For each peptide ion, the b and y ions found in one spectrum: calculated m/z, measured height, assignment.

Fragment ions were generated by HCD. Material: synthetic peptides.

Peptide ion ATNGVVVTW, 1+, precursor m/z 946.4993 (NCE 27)
173.092,18 [b2]
205.097,55 [y1]
287.135,49 [b3]
306.145,418 [y2]
344.156,322 [b4]
405.213,49 [y3]
443.225,853 [b5]
504.282,151 [y4]
542.293,999 [b6]
641.362,412 [b7]
660.372,11 [y6]
742.409,223 [b8]
774.414,18 [y7]

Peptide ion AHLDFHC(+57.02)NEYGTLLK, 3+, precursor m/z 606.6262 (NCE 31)
147.113,366 [y1]
209.103,999 [b2]
260.197,245 [y2]
322.187,160 [b3]
361.174,94 [b6²⁺]
373.281,61 [y3]
437.214,170 [b4]
441.190,64 [b7²⁺]
474.329,28 [y4]
498.211,70 [b8²⁺]
531.350,126 [y5]
562.733,145 [b9²⁺]
584.283,150 [b5]
617.798,168 [y10²⁺]
644.264,78 [b10²⁺]
672.775,150 [b11²⁺]
691.332,146 [y11²⁺]
694.413,169 [y6]
721.342,111 [b6]
723.299,146 [b12²⁺]
748.846,113 [y12²⁺]
779.841,26 [b13²⁺]
805.388,332 [y13²⁺]
823.456,96 [y7]
937.499,192 [y8]
995.415,21 [b8]
1097.530,202 [y9]
1124.458,42 [b9]
1234.589,16 [y10]

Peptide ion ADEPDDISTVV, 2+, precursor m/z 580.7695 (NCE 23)
118.086,999 [y1]
187.071,450 [b2]
217.155,603 [y2]
316.114,645 [b3]
756.305,739 [b7]
944.384,884 [b9]
1043.453,579 [b10]

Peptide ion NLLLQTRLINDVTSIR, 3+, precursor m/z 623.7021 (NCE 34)
175.119,106 [y1]
228.134,217 [b2]
288.203,35 [y2]
341.218,172 [b3]
375.235,21 [y3]
420.259,13 [b7²⁺]
454.302,10 [b4]
459.256,7 [y8²⁺]
476.283,78 [y4]
575.351,181 [y5]
593.849,24 [y10²⁺]
644.373,148 [y11²⁺]
690.378,55 [y6]
708.402,388 [y12²⁺]
764.944,897 [y13²⁺]
804.421,119 [y7]
821.486,999 [y14²⁺]
839.510,23 [b7]
878.028,18 [y15²⁺]
917.505,43 [y8]
952.594,29 [b8]
1030.589,37 [y9]